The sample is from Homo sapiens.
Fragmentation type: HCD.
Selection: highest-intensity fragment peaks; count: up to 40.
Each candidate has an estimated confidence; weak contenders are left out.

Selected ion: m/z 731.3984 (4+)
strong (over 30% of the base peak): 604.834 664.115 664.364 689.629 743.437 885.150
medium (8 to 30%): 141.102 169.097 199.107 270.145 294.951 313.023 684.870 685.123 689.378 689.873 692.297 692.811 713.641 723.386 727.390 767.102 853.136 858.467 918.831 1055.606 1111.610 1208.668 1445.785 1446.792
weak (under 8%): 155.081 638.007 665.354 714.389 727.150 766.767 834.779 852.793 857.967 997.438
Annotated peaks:
* 141.10 = a_2
* 155.08 = int PG
* 169.10 = b_2
* 199.11 = int PT
* 270.15 = b_3
* 604.83 = y_12^2
* 664.12 = y_27^4
* 664.36 = y_27^4 13C
* 689.38 = y_28^4
* 689.63 = y_28^4 13C
* 689.87 = y_28^4 13C2
* 713.64 = y_29^4
* 727.15 = precursor-17^4
* 727.39 = b_23^3
* 743.44 = y_7
* 766.77 = y_23^3
* 767.10 = y_23^3 13C
* 852.79 = y_26^3
* 857.97 = b_18^2
* 858.47 = y_8
* 885.15 = y_27^3
* 918.83 = y_28^3
* 1055.61 = y_21^2
* 1111.61 = y_11
* 1208.67 = y_12
Ranking:
- APTPGSNSTPGLRPVPGKPPGVDPLASSLR	90%
Elemental formula: C128H212N38O40; Calculated mass: 2921.5723 Da; Precursor error: -2.7 ppm; Intensity explained: 78%; Measured neutral mass: 2921.564 Da; Order not shown by the fragments: G5-N7, S8-T9, P10-K18, P20-V22, P24-R30